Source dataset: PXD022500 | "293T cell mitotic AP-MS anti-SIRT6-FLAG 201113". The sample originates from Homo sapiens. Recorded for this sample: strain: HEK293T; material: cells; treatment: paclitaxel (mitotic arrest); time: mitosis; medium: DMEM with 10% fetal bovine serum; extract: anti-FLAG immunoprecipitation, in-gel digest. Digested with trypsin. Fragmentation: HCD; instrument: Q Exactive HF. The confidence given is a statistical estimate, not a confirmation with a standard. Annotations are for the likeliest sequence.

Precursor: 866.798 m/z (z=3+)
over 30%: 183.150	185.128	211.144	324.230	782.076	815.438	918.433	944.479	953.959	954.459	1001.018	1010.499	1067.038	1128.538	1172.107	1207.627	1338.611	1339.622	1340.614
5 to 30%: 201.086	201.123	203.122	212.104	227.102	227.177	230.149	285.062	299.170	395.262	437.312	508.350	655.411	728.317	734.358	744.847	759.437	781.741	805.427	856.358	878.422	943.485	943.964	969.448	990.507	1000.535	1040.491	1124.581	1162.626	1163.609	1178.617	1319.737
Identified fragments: no ion series assigned
Possible identities: none found